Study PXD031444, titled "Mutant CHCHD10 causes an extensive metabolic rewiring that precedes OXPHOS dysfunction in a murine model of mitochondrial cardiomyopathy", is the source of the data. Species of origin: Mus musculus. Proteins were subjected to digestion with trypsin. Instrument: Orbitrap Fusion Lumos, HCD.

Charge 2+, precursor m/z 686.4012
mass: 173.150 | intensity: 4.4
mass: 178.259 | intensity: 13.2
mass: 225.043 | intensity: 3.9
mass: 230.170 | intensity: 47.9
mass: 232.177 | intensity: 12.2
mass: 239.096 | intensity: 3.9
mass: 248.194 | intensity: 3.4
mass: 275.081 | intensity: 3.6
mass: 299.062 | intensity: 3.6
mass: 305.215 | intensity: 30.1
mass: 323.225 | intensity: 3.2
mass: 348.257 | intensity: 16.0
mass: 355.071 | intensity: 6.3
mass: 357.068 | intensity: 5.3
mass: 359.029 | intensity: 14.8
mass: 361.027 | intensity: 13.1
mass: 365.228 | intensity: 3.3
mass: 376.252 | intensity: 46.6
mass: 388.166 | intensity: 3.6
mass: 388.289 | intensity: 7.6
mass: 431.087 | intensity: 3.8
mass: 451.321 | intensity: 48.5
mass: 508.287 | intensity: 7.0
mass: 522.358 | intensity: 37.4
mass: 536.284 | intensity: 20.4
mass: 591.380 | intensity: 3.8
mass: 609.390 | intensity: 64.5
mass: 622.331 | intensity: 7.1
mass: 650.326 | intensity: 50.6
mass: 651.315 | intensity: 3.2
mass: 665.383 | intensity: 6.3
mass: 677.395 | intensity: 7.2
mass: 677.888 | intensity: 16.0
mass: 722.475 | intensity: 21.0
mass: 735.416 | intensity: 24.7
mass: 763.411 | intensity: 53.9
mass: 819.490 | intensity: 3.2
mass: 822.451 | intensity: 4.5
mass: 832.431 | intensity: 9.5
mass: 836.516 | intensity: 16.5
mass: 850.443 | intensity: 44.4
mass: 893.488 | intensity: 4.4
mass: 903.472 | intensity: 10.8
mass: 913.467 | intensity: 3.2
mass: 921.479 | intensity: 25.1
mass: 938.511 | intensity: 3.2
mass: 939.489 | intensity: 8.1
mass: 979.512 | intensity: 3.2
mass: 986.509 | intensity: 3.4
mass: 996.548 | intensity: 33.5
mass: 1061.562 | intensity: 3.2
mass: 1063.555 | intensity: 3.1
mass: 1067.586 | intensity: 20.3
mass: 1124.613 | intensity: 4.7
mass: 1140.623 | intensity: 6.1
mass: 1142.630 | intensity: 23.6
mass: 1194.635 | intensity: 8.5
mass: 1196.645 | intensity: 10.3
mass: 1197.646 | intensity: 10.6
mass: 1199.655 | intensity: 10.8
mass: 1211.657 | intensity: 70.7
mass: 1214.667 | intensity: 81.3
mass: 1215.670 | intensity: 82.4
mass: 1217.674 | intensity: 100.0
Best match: (+304.21)-AC(+57.02)NLSAK(+304.21), firm, 99%
Modified residues: a TMTpro tag on the N-terminus, carbamidomethylation on C2 and a TMTpro tag on K7 | Molecular formula: C46[13C]14H104N12[15N]4O17S | Calculated mass: 1370.7837 Da | Precursor mass error: +3.0 ppm | Cleavages seen: 6 of 6 | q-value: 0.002 | Species: Mus musculus | Termini: one end was not made by the enzyme | Order not fixed by the main ion series: none
Peak labels: 275.081: int. C(+57.02)N; 305.215: whole tag; 348.257: a_1; 376.252: b_1; 388.166: int. C(+57.02)NL; 451.321: y_1; 508.287: a_2; 522.358: y_2; 536.284: b_2; 591.380: y_3-H2O; 609.390: y_3; 622.331: a_3; 650.326: b_3; 677.395: p-H2O++; 677.888: p-NH3++; 722.475: y_4; 735.416: a_4; 763.411: b_4; 819.490: y_5-NH3; 822.451: a_5; 832.431: b_5-H2O; 836.516: y_5; 850.443: b_5; 893.488: a_6; 903.472: b_6-H2O; 921.479: b_6; 996.548: y_6